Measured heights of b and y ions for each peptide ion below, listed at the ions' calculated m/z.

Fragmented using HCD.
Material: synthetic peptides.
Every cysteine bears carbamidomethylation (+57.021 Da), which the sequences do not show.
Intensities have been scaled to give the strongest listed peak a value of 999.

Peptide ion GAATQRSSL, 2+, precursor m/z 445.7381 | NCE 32
(129.066,480) (b2)
(132.102,180) (y1)
(200.103,190) (b3)
(219.134,100) (y2)
(346.190,110) (y6++)
(462.267,260) (y4)
(585.310,80) (b6)
(590.326,629) (y5)
(691.373,999) (y6)
(762.410,829) (y7)

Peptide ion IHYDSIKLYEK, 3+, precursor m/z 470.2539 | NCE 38
(147.113,529) (y1)
(251.150,999) (b2)
(276.155,410) (y2)
(340.703,70) (y5++)
(414.214,180) (b3)
(429.229,100) (b7++)
(439.219,659) (y3)
(440.761,60) (y7++)
(485.771,10) (b8++)
(498.274,50) (y8++)
(529.241,110) (b4)
(552.303,669) (y4)
(579.806,90) (y9++)
(616.273,320) (b5)
(648.335,70) (y10++)
(680.398,440) (y5)
(729.357,60) (b6)
(793.482,50) (y6)
(857.452,50) (b7)
(880.514,110) (y7)
(995.541,120) (y8)
(1158.604,40) (y9)

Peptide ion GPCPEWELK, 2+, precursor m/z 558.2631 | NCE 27
(147.113,60) (y1)
(155.081,160) (b2)
(260.197,70) (y2)
(315.112,400) (b3)
(389.239,30) (y3)
(481.226,130) (y7++)
(529.752,110) (y8++)
(575.319,60) (y4)
(704.361,30) (y5)
(801.414,999) (y6)
(856.329,30) (b7)
(961.445,300) (y7)
(969.413,20) (b8)

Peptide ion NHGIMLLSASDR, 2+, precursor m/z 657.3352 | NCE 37
(175.119,519) (y1)
(252.109,939) (b2)
(309.131,519) (b3)
(422.215,150) (b4)
(448.215,80) (y4)
(535.247,280) (y5)
(553.255,60) (b5)
(600.314,100) (y11++)
(648.331,340) (y6)
(666.339,40) (b6)
(761.415,330) (y7)
(779.423,10) (b7)
(892.456,649) (y8)
(1005.540,270) (y9)
(1062.561,999) (y10)

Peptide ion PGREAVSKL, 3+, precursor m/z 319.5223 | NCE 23
(132.102,310) (y1)
(156.095,20) (b3++)
(220.616,70) (b4++)
(256.135,130) (b5++)
(260.197,60) (y2)
(305.669,120) (b6++)
(311.183,20) (b3)
(347.229,110) (y3)
(349.185,140) (b7++)
(401.743,30) (y7++)
(413.233,230) (b8++)
(430.253,999) (y8++)
(440.225,30) (b4)
(446.297,50) (y4)
(511.262,150) (b5)
(517.334,20) (y5)
(610.331,280) (b6)
(697.363,190) (b7)

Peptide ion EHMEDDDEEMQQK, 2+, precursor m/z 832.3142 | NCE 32
(147.113,100) (y1)
(267.109,999) (b2)
(275.171,160) (y2)
(398.149,410) (b3)
(403.230,110) (y3)
(527.192,80) (b4)
(534.270,240) (y4)
(565.683,20) (b9++)
(642.219,40) (b5)
(663.313,120) (y5)
(757.246,40) (b6)
(767.793,270) (y12++)
(792.356,130) (y6)
(872.273,70) (b7)
(907.383,130) (y7)
(1001.315,120) (b8)
(1022.410,160) (y8)
(1130.358,170) (b9)
(1137.436,250) (y9)
(1261.398,80) (b10)
(1266.479,330) (y10)
(1389.457,60) (b11)
(1397.520,460) (y11)

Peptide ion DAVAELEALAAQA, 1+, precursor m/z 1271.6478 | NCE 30
(187.071,70) (b2)
(218.114,40) (y2)
(286.140,280) (b3)
(357.177,240) (b4)
(360.188,30) (y4)
(486.219,559) (b5)
(599.304,500) (b6)
(728.346,569) (b7)
(799.383,999) (b8)
(912.467,190) (b9)
(983.504,100) (b10)

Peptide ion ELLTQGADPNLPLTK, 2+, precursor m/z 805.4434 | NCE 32
(147.113,30) (y1)
(243.134,549) (b2)
(248.160,160) (y2)
(356.218,130) (b3)
(361.245,40) (y3)
(391.742,30) (y7++)
(457.266,60) (b4)
(458.297,999) (y4)
(571.381,100) (y5)
(577.314,10) (y11++)
(585.324,20) (b5)
(627.838,20) (y12++)
(685.424,30) (y6)
(782.477,959) (y7)
(828.410,20) (b8)
(897.504,170) (y8)
(968.541,100) (y9)
(1025.563,579) (y10)
(1152.589,20) (b11)
(1153.621,110) (y11)
(1254.669,220) (y12)
(1367.753,30) (y13)

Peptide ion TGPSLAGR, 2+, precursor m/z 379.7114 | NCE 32
(159.076,120) (b2)
(175.119,70) (y1)
(232.140,70) (y2)
(300.677,490) (y6++)
(303.178,350) (y3)
(329.188,20) (y7++)
(416.262,400) (y4)
(503.294,999) (y5)
(600.346,320) (y6)
(657.368,150) (y7)